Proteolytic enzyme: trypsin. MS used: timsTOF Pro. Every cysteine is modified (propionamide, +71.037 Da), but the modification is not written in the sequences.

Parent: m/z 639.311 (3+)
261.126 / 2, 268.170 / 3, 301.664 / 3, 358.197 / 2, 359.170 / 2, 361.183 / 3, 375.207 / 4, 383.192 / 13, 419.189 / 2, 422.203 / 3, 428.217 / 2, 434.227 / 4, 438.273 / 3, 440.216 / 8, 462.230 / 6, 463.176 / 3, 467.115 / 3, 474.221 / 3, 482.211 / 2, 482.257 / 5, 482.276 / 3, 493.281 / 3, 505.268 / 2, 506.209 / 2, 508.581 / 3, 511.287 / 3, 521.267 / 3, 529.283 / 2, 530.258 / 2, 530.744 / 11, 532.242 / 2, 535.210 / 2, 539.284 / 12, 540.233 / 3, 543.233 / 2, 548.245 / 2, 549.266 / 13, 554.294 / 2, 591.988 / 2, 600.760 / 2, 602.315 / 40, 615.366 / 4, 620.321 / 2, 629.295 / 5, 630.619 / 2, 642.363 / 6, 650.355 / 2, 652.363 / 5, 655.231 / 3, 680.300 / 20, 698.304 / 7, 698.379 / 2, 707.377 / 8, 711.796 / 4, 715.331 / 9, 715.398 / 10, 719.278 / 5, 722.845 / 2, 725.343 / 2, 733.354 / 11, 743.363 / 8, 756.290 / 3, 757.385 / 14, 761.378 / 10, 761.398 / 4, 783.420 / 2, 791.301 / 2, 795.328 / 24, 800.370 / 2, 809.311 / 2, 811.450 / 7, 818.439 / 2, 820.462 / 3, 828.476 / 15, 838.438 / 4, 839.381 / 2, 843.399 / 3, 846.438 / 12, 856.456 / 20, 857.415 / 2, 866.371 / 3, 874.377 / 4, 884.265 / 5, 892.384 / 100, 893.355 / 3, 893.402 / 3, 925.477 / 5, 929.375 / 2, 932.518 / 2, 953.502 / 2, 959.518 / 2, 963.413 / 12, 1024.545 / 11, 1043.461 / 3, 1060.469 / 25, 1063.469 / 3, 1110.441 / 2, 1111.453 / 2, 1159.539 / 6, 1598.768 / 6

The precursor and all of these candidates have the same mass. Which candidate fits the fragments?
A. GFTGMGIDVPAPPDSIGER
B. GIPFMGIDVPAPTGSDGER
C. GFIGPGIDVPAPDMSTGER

Candidate C, GFIGPGIDVPAPDMSTGER.

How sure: almost certain, 99%
Fragment annotation: 361.183 y(3), 462.230 y(4), 549.266 y(5), 680.300 y(6), 795.328 y(7), 892.384 y(8), 963.413 y(9), 482.211 y(9)^2, 1060.469 y(10), 530.744 y(10)^2, 1159.539 y(11), 722.845 y(14)^2, 1598.768 y(16), 375.207 b(4), 529.283 b(6), 642.363 b(7), 757.385 b(8), 856.456 b(9), 953.502 b(10), 1024.545 b(11), 532.242 y(5)-NH3, 874.377 y(8)-H2O, 1043.461 y(10)-NH3, 838.438 b(9)-H2O, 383.192 internal PGID, 482.257 internal PGIDV